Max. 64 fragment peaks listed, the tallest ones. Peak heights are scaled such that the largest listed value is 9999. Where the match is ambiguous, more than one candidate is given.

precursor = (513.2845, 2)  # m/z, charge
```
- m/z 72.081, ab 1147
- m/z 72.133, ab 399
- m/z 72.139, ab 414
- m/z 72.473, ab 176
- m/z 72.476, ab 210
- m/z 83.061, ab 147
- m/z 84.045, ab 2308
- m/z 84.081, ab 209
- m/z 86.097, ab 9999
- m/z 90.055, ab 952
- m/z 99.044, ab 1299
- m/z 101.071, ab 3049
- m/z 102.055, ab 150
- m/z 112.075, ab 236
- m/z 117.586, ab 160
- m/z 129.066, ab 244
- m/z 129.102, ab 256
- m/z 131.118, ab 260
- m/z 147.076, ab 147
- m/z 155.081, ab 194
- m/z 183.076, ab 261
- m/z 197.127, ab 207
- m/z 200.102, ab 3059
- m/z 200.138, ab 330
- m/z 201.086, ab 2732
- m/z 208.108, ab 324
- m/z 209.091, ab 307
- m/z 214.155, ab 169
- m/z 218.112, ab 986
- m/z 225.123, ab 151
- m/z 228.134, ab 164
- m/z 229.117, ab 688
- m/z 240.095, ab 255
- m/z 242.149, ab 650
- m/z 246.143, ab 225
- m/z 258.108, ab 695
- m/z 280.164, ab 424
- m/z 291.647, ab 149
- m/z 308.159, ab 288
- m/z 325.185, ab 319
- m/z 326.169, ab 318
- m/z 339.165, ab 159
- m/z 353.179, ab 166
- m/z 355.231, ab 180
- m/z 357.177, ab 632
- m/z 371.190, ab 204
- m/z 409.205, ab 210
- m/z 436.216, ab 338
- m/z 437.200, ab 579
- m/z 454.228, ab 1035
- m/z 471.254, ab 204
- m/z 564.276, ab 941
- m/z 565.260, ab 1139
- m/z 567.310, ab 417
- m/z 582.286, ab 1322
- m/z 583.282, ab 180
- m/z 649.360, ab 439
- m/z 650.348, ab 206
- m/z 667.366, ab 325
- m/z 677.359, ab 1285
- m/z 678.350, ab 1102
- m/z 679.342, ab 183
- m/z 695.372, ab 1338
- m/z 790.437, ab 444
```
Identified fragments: {"90.055": "y1", "218.112": "y2", "325.185": "b3", "454.228": "b4", "582.286": "b5", "695.372": "b6", "200.102": "y2-H2O", "201.086": "y2-NH3", "208.108": "b2-H2O", "209.091": "b2-NH3", "308.159": "b3-NH3", "436.216": "b4-H2O", "437.200": "b4-NH3", "564.276": "b5-H2O", "565.260": "b5-NH3", "677.359": "b6-H2O", "678.350": "b6-NH3", "790.437": "b7-H2O", "101.071": "a1", "197.127": "internal PV", "214.155": "internal QL-CO", "229.117": "internal VE", "240.095": "internal EQ-H2O", "242.149": "internal QL", "258.108": "internal EQ", "326.169": "internal PVE", "339.165": "internal VEQ-H2O", "353.179": "internal EQL-H2O", "355.231": "internal QLL", "357.177": "internal VEQ", "371.190": "internal EQL", "567.310": "internal PVEQL", "72.081": "imm. V", "84.045": "imm. E-H2O", "86.097": "imm. L/I", "102.055": "imm. E"}
Candidate: QPVEQLLQA
Conf.: 99%
Close rivals: none
Molecular formula: C45H76N12O15
Calculated monoisotopic mass: 1024.5553 Da
Bonds covered: 6 of 8
Neutral mass: 1024.554 Da

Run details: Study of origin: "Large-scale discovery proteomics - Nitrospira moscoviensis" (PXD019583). The material is from Nitrospira moscoviensis. Sample conditions: run type: fraction series; strain: M-1; genome: NZ_CP011801.1; material: cells; medium: NOB mineral salts medium with nitrite; setting: membrane bioreactor, steady state; extract: soluble protein fraction, high pH reversed-phase fractionated; fraction: high pH fraction 2. Digestion: trypsin. The mass spectrometer was Q Exactive.